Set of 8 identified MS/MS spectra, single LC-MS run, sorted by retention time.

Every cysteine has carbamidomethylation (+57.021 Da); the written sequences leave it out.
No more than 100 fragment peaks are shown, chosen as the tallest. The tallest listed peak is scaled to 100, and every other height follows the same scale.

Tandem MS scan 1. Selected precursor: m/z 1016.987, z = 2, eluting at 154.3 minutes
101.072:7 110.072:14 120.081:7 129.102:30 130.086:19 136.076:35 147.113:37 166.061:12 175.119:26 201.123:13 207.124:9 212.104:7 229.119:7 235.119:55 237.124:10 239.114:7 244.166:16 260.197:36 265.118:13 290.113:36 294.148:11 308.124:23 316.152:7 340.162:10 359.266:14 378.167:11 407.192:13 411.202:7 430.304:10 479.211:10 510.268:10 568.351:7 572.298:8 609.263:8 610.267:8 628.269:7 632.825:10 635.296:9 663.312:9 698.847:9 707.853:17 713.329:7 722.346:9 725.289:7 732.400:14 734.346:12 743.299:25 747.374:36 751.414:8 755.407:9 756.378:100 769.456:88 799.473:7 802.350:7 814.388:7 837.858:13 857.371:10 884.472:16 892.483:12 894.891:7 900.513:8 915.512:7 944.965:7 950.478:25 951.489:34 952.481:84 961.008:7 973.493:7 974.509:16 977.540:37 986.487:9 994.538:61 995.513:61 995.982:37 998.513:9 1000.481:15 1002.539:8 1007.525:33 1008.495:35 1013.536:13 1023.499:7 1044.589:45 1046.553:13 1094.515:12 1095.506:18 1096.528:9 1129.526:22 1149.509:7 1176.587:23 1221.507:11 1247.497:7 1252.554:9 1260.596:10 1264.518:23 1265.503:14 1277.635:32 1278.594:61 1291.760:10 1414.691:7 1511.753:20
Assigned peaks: 147.113 -> y(1)+, 260.197 -> y(2)+, 359.266 -> y(3)+, 430.304 -> y(4)+, 769.456 -> y(7)+, 884.472 -> y(8)+, 1013.536 -> y(9)+, 1176.587 -> y(10)+, 1277.635 -> y(11)+, 1414.691 -> y(12)+, 707.853 -> y(12)++, 1511.753 -> y(13)+, 756.378 -> y(13)++, 944.965 -> y(16)++, 308.124 -> b(2)+, 407.192 -> b(3)+, 857.371 -> b(7)+, 1264.518 -> b(10)+, 802.350 -> b(13)++, 837.858 -> b(14)++, 129.102 -> y(1)-H2O+, 130.086 -> y(1)-NH3+, 995.513 -> y(9)-H2O+, 1260.596 -> y(11)-NH3+, 698.847 -> y(12)-H2O++, 747.374 -> y(13)-H2O++, 290.113 -> b(2)-H2O+, 340.162 -> int PNQ, 378.167 -> int YVD, 411.202 -> int PNQA, 510.268 -> int PNQAV, 628.269 -> int PHTYE, 743.299 -> int PHTYED, 101.072 -> imm. Q, 110.072 -> imm. H, 136.076 -> imm. Y
Peptide call: [+43.0058]-TYVDPHTYEDPNQAVLK 99%
Mods: carbamylation on the N-terminus; Cleavages seen: 14 of 16; Protein: Ephrin type-A receptor 2 (EPHA2, P29317)

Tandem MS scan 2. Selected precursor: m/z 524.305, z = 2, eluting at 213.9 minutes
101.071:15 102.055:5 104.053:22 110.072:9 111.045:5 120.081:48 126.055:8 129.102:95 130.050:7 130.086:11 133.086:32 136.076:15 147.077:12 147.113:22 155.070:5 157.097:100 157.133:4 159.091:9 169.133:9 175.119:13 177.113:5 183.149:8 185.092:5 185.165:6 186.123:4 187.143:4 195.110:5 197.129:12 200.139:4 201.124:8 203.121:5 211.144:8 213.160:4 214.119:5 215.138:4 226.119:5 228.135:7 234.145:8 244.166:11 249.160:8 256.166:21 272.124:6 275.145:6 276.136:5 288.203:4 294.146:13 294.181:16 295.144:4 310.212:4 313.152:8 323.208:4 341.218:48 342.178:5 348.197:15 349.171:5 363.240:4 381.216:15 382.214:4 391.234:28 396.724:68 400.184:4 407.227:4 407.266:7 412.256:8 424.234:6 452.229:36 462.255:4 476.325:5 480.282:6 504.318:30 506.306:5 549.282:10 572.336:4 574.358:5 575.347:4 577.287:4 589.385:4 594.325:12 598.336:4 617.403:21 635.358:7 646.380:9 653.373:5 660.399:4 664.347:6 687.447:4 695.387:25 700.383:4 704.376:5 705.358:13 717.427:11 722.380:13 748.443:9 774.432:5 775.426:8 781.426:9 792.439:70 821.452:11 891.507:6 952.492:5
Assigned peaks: 147.113 -> y(1)+, 244.166 -> y(2)+, 341.218 -> y(3)+, 412.256 -> y(4)+, 598.336 -> y(5)+, 695.387 -> y(6)+, 348.197 -> y(6)++, 792.439 -> y(7)+, 396.724 -> y(7)++, 891.507 -> y(8)+, 157.097 -> b(1)+, 256.166 -> b(2)+, 130.086 -> y(1)-NH3+, 323.208 -> y(3)-H2O+, 129.102 -> a(1)+, 169.133 -> int VP-CO, 197.129 -> int VP, 294.181 -> int VPP, 452.229 -> int PPWA, 549.282 -> int PPWAP, 159.091 -> imm. W
Peptide call: [+43.0058]-IVPPWAPPK 99%
Mods: carbamylation on the N-terminus; Cleavages seen: 8 of 8; Protein: Large ribosomal subunit protein mL45 (MRPL45, Q9BRJ2)

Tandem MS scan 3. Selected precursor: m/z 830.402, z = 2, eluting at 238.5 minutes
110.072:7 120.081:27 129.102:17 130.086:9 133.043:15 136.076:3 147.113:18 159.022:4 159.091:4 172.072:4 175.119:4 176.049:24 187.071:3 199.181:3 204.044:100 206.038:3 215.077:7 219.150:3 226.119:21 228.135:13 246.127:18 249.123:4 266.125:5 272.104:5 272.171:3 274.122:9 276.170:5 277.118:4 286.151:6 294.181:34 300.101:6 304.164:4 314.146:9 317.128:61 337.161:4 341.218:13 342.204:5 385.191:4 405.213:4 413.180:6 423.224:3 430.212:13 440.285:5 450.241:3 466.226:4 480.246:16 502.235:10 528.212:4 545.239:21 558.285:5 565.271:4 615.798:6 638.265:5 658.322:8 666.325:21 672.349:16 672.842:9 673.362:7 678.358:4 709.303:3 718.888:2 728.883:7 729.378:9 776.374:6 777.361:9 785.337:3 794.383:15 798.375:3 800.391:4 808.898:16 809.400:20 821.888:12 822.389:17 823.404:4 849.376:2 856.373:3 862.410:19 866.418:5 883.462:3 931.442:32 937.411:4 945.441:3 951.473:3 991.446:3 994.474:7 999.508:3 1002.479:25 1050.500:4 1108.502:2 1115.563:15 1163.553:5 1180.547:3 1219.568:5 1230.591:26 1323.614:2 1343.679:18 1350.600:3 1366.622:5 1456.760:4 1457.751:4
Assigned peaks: 147.113 -> y(1)+, 294.181 -> y(2)+, 423.224 -> y(3)+, 480.246 -> y(4)+, 666.325 -> y(5)+, 794.383 -> y(6)+, 931.442 -> y(7)+, 466.226 -> y(7)++, 1002.479 -> y(8)+, 1115.563 -> y(9)+, 558.285 -> y(9)++, 1230.591 -> y(10)+, 615.798 -> y(10)++, 1343.679 -> y(11)+, 1456.760 -> y(12)+, 728.883 -> y(12)++, 204.044 -> b(1)+, 317.128 -> b(2)+, 430.212 -> b(3)+, 545.239 -> b(4)+, 658.322 -> b(5)+, 866.418 -> b(7)+, 994.474 -> b(8)+, 1180.547 -> b(9)+, 1366.622 -> b(11)+, 129.102 -> y(1)-H2O+, 130.086 -> y(1)-NH3+, 276.170 -> y(2)-H2O+, 405.213 -> y(3)-H2O+, 776.374 -> y(6)-H2O+, 777.361 -> y(6)-NH3+, 1219.568 -> b(10)-H2O+, 176.049 -> a(1)+, 821.888 -> prec-NH3++, 187.071 -> int GE, 249.123 -> int EF-CO, 266.125 -> int HQ, 277.118 -> int EF, 337.161 -> int AHQ, 342.204 -> int ILD, 110.072 -> imm. H, 120.081 -> imm. F, 133.043 -> imm. C(cam), 159.091 -> imm. W, 729.378 -> y(12)++ 13C, 822.389 -> prec-NH3++ 13C, 1457.751 -> y(12)+ 13C
Peptide call: [+43.0058]-CILDLAHQWGEFK 99%
Mods: carbamylation on the N-terminus; Cleavages seen: 12 of 12; Protein: Branched-chain-amino-acid aminotransferase, cytosolic (BCAT1, P54687)

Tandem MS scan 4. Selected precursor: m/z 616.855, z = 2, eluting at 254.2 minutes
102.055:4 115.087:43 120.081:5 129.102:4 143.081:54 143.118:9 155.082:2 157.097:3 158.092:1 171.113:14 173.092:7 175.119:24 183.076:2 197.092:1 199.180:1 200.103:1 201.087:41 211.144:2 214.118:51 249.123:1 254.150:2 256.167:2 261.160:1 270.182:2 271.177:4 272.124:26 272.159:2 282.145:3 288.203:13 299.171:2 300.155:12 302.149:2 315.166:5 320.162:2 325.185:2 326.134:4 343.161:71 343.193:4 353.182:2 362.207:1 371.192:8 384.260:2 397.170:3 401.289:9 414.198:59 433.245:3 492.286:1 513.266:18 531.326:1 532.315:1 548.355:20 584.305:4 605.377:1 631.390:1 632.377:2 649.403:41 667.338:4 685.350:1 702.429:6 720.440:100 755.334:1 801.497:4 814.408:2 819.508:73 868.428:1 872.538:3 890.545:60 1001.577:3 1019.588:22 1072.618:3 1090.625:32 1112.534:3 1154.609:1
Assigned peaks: 175.119 -> y(1)+, 288.203 -> y(2)+, 401.289 -> y(3)+, 548.355 -> y(4)+, 649.403 -> y(5)+, 720.440 -> y(6)+, 819.508 -> y(7)+, 890.545 -> y(8)+, 1019.588 -> y(9)+, 1090.625 -> y(10)+, 143.081 -> b(1)+, 214.118 -> b(2)+, 343.161 -> b(3)+, 414.198 -> b(4)+, 513.266 -> b(5)+, 584.305 -> b(6)+, 685.350 -> b(7)+, 158.092 -> y(1)-NH3+, 271.177 -> y(2)-NH3+, 384.260 -> y(3)-NH3+, 531.326 -> y(4)-NH3+, 631.390 -> y(5)-H2O+, 632.377 -> y(5)-NH3+, 702.429 -> y(6)-H2O+, 801.497 -> y(7)-H2O+, 872.538 -> y(8)-H2O+, 1001.577 -> y(9)-H2O+, 1072.618 -> y(10)-H2O+, 667.338 -> b(7)-H2O+, 814.408 -> b(8)-H2O+, 115.087 -> a(1)+, 315.166 -> a(3)+, 143.118 -> int AV-CO, 155.082 -> int AT-H2O, 171.113 -> int AV, 173.092 -> int AT, 183.076 -> int AE-H2O, 201.087 -> int AE, 249.123 -> int TF, 254.150 -> int VAT-H2O, 261.160 -> int FL, 272.124 -> int AEA, 272.159 -> int VAT, 282.145 -> int EAV-H2O, 300.155 -> int EAV, 302.149 -> int ATF-H2O, 320.162 -> int ATF, 362.207 -> int TFL, 371.192 -> int AEAV, 433.245 -> int ATFL, 102.055 -> imm. E, 120.081 -> imm. F
Peptide call: [+43.0058]-VAEAVATFLIR 99%
Mods: carbamylation on the N-terminus; Cleavages seen: 10 of 10; Protein: Protein phosphatase methylesterase 1 (PPME1, Q9Y570)

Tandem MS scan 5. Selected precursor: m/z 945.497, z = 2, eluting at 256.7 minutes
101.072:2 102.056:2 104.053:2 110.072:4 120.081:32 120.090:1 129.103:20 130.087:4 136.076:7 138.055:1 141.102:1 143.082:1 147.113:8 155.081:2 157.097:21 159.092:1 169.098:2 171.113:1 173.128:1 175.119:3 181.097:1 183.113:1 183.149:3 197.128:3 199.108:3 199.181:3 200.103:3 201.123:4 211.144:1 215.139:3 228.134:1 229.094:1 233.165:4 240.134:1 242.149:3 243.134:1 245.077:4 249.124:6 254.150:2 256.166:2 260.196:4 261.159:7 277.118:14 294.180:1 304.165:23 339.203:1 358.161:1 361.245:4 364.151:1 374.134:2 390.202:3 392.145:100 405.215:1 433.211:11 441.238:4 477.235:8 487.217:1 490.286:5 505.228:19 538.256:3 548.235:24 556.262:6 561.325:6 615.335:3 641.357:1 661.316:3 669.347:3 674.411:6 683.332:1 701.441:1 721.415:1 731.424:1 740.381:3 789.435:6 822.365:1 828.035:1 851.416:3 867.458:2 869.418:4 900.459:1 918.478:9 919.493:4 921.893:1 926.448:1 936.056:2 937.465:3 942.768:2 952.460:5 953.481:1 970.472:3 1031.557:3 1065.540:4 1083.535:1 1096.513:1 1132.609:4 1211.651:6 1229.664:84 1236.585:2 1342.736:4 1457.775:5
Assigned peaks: 147.113 -> y(1)+, 260.196 -> y(2)+, 361.245 -> y(3)+, 490.286 -> y(4)+, 561.325 -> y(5)+, 674.411 -> y(6)+, 789.435 -> y(7)+, 918.478 -> y(8)+, 1031.557 -> y(9)+, 1132.609 -> y(10)+, 1229.664 -> y(11)+, 615.335 -> y(11)++, 1342.736 -> y(12)+, 1457.775 -> y(13)+, 157.097 -> b(1)+, 304.165 -> b(2)+, 433.211 -> b(3)+, 548.235 -> b(4)+, 661.316 -> b(5)+, 130.087 -> y(1)-NH3+, 900.459 -> y(8)-H2O+, 1211.651 -> y(11)-H2O+, 1083.535 -> b(9)-H2O+, 129.103 -> a(1)+, 405.215 -> a(3)+, 171.113 -> int PT-CO, 181.097 -> int PT-H2O, 183.149 -> int IP-CO, 197.128 -> int TL-H2O, 199.108 -> int PT, 211.144 -> int IP, 215.139 -> int TL, 243.134 -> int LE, 245.077 -> int ED, 249.124 -> int FE-CO, 277.118 -> int FE, 358.161 -> int EDI, 374.134 -> int FED-H2O, 392.145 -> int FED, 505.228 -> int FEDI, 556.262 -> int PTLED, 669.347 -> int PTLEDL, 102.056 -> imm. E, 120.081 -> imm. F
Peptide call: [+43.0058]-IFEDIPTLEDLAETLK 99%
Mods: carbamylation on the N-terminus; Cleavages seen: 15 of 15; Protein: Gamma-interferon-inducible protein 16 (IFI16, Q16666)

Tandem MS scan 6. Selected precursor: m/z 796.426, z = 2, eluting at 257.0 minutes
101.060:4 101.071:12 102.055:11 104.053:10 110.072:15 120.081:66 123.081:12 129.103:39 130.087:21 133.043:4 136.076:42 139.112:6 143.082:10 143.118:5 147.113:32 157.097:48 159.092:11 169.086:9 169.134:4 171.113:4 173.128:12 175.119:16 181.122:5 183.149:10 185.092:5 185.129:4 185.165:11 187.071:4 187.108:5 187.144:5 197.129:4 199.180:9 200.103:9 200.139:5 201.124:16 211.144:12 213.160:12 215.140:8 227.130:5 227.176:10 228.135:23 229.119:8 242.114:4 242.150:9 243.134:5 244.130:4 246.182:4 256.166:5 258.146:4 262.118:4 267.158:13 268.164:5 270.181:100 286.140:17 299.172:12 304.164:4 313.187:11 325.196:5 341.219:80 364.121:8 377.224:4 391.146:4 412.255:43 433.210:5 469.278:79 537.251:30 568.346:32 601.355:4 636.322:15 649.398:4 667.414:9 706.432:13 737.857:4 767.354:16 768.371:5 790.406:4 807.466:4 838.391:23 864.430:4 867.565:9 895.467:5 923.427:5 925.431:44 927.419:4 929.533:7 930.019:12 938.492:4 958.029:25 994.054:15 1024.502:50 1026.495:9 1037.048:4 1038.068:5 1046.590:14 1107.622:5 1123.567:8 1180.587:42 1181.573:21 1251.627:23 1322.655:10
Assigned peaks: 147.113 -> y(1)+, 246.182 -> y(2)+, 377.224 -> y(3)+, 537.251 -> y(4)+, 636.322 -> y(5)+, 767.354 -> y(6)+, 838.391 -> y(7)+, 925.431 -> y(8)+, 1024.502 -> y(9)+, 1123.567 -> y(10)+, 1180.587 -> y(11)+, 1251.627 -> y(12)+, 1322.655 -> y(13)+, 157.097 -> b(1)+, 270.181 -> b(2)+, 341.219 -> b(3)+, 412.255 -> b(4)+, 469.278 -> b(5)+, 568.346 -> b(6)+, 667.414 -> b(7)+, 130.087 -> y(1)-NH3+, 649.398 -> b(7)-H2O+, 807.466 -> b(9)-H2O+, 129.103 -> a(1)+, 143.082 -> int AA, 185.129 -> int LA, 187.108 -> int VS, 200.103 -> int AAG, 228.135 -> int AGV, 256.166 -> int LAA, 258.146 -> int VSA, 299.172 -> int AAGV, 313.187 -> int LAAG, 391.146 -> int MVC, 104.053 -> imm. M, 133.043 -> imm. C(cam)
Peptide call: [+43.0058]-LLAAGVVSAMVCMVK 99%
Mods: carbamylation on the N-terminus; Cleavages seen: 14 of 14; Protein: Protein unc-45 homolog A (UNC45A, Q9H3U1)

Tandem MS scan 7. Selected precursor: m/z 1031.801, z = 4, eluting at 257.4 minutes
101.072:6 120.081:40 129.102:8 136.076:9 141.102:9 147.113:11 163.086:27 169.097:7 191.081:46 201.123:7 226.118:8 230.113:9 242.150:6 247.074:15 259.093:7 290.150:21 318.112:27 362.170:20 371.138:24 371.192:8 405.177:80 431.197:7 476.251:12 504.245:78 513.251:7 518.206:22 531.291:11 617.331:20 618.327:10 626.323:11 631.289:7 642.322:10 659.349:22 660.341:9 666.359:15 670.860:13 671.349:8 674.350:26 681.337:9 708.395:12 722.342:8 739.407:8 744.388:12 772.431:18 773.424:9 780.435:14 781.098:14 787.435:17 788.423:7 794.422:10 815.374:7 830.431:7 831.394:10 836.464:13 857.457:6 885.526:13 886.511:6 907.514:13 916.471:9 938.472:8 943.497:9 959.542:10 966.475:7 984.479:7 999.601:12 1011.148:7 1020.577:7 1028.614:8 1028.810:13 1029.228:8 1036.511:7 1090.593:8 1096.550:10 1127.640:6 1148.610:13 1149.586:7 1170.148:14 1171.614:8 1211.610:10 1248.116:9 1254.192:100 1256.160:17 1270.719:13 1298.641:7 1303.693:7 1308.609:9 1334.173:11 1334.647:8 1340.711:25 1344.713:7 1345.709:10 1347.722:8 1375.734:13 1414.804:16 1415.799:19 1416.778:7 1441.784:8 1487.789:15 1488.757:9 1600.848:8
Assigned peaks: 147.113 -> y(1)+, 830.431 -> y(6)+, 1340.711 -> y(11)+, 670.860 -> y(11)++, 1487.789 -> y(12)+, 744.388 -> y(12)++, 1600.848 -> y(13)+, 1170.148 -> y(20)++, 780.435 -> y(20)+++, 1254.192 -> y(22)++, 836.464 -> y(22)+++, 1303.693 -> y(23)++, 1375.734 -> y(25)++, 191.081 -> b(1)+, 290.150 -> b(2)+, 405.177 -> b(3)+, 504.245 -> b(4)+, 617.331 -> b(5)+, 674.350 -> b(6)+, 787.435 -> b(7)+, 916.471 -> b(8)+, 129.102 -> y(1)-H2O+, 163.086 -> a(1)+, 476.251 -> a(4)+, 141.102 -> int PA-CO, 169.097 -> int PA, 201.123 -> int SL, 259.093 -> int EE, 513.251 -> int PACAL, 101.072 -> imm. Q, 120.081 -> imm. F
Peptide call: [+43.0058]-FVDVLGLEEESLGSVPAPACALLLLFPLTAQHENFRK 90%
Mods: carbamylation on the N-terminus; Cleavages seen: 17 of 36; Protein: Ubiquitin carboxyl-terminal hydrolase isozyme L1 (UCHL1, P09936)

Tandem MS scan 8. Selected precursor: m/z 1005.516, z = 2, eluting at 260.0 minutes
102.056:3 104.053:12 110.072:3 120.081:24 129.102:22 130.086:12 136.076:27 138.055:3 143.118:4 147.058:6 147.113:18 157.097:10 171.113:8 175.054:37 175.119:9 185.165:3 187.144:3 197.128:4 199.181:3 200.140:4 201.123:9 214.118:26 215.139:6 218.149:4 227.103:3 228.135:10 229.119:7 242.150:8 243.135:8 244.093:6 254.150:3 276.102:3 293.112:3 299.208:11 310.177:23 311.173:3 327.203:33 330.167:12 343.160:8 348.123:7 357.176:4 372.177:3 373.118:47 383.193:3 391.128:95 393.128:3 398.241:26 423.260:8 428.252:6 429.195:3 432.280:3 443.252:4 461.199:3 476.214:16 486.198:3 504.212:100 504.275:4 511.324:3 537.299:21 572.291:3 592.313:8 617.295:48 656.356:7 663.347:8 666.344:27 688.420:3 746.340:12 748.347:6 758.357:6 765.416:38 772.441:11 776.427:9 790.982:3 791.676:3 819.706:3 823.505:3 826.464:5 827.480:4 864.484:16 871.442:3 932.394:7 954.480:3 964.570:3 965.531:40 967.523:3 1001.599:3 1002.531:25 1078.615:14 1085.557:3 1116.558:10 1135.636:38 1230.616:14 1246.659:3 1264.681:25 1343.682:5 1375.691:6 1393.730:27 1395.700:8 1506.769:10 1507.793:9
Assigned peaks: 147.113 -> y(1)+, 310.177 -> y(2)+, 423.260 -> y(3)+, 537.299 -> y(4)+, 666.344 -> y(5)+, 765.416 -> y(6)+, 864.484 -> y(7)+, 965.531 -> y(8)+, 1078.615 -> y(9)+, 1135.636 -> y(10)+, 1264.681 -> y(11)+, 1393.730 -> y(12)+, 175.054 -> b(1)+, 276.102 -> b(2)+, 391.128 -> b(3)+, 504.212 -> b(4)+, 617.295 -> b(5)+, 746.340 -> b(6)+, 129.102 -> y(1)-H2O+, 130.086 -> y(1)-NH3+, 1246.659 -> y(11)-H2O+, 373.118 -> b(3)-H2O+, 486.198 -> b(4)-H2O+, 147.058 -> a(1)+, 143.118 -> int GI-CO, 171.113 -> int GI, 187.144 -> int IT-CO, 197.128 -> int IT-H2O, 200.140 -> int NI-CO, 201.123 -> int TV, 215.139 -> int IT, 228.135 -> int NI, 229.119 -> int DL, 243.135 -> int LE, 244.093 -> int EN, 330.167 -> int TDL, 343.160 -> int VEN, 357.176 -> int ENI, 372.177 -> int LEE, 429.195 -> int LEEG, 443.252 -> int TDLL, 102.056 -> imm. E, 104.053 -> imm. M, 136.076 -> imm. Y
Peptide call: [+43.0058]-MTDLLEEGITVVENIYK 99%
Mods: carbamylation on the N-terminus; Cleavages seen: 16 of 16; Protein: Syntaxin-binding protein 3 (STXBP3, O00186)

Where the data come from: Species sampled: Homo sapiens. Sample conditions: material: cell line; strain: KURAMOCHI. Enzyme used for proteolysis: trypsin. The method of fragmentation was HCD.